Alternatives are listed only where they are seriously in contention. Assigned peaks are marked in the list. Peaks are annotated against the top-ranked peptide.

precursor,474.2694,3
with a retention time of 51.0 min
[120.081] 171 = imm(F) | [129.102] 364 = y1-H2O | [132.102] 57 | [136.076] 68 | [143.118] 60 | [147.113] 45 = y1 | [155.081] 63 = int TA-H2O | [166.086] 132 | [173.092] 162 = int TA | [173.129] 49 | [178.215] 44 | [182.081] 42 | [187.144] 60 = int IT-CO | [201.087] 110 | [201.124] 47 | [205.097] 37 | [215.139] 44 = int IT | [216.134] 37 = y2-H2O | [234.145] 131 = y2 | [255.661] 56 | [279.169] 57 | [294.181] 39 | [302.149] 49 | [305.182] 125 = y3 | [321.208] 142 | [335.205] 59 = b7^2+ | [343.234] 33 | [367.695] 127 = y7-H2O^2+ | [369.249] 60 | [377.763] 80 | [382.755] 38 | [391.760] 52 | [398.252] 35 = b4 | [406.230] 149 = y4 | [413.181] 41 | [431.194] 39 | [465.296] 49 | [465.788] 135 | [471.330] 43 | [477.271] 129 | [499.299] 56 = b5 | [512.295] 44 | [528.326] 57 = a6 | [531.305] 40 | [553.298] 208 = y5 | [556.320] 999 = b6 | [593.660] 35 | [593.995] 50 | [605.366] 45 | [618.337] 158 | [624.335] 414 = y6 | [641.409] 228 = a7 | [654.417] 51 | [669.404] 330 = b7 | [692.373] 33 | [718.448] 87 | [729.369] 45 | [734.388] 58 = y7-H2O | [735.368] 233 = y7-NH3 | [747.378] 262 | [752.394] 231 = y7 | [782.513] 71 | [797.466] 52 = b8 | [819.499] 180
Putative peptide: GRAITGIQAFTASK
How sure: 0.99
Competing matches: nothing close
Mods: none
Elemental formula: C62H105N19O19
Monoisotopic mass: 1419.7834 Da
Error: +2.1 ppm
Share of listed intensity explained: 61%
Bonds covered: 10 of 13
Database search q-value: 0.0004
Observed mass: 1419.786 Da

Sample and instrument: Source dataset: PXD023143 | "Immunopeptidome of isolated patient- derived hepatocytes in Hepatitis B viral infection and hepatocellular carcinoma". The sample was obtained from Homo sapiens. The sample: extract: HLA-I bound peptides (immunoprecipitation). Protease treatment was omitted before the peptides were measured. Tandem mass spectra were obtained on Orbitrap Fusion Lumos by means of HCD fragmentation.